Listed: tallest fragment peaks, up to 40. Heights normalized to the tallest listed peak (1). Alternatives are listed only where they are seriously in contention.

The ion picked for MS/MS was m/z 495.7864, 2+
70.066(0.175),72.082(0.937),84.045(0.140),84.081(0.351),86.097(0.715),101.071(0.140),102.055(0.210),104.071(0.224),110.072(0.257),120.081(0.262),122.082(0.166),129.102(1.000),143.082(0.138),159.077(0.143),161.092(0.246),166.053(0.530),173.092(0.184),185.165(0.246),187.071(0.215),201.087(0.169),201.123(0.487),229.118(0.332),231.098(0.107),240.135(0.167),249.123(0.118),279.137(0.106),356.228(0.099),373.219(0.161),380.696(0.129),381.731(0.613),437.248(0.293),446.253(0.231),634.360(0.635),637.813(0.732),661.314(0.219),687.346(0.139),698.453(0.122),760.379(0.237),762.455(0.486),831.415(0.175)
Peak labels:
166.053  y1
279.137  y2
634.360  y6
762.455  y7
381.731  y7++
446.253  y8++
229.118  b2
698.453  y7-CH4SO
373.219  y7-NH3++
437.248  y8-H2O++
201.123  a2
356.228  internal GGKI
72.082  imm V
84.045  imm E-H2O
84.081  imm K-NH3
86.097  imm L/I
102.055  imm E
First choice: VEKGGKIIM[+15.9949] 0.99
Chemical formula: C43H79N11O13S; Theoretical neutral mass: 989.5580 Da; Share of listed intensity explained: 54%; Bond coverage: 5 of 8; From protein: Ubiquitin recognition factor in ER-associated degradation protein 1 (UFD1, Q92890); Organism: Homo sapiens; Measured neutral mass: 989.558 Da; Order taken from the database: G4-I7

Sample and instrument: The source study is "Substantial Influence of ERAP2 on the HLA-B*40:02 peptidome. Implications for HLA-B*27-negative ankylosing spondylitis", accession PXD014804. Species of origin: Homo sapiens. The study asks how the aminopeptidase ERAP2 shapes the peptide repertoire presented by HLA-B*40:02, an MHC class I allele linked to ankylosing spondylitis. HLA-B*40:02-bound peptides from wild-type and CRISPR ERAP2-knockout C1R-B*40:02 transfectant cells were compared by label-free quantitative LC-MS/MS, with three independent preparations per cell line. Experimental condition: strain: HMy2.C1R transfected with HLA-B*40:02; material: B lymphoblastoid cells; extract: HLA class I-bound peptides (W6/32 immunoaffinity, acid elution). Proteolytic digestion was not part of the sample preparation. Setup: Q Exactive, HCD.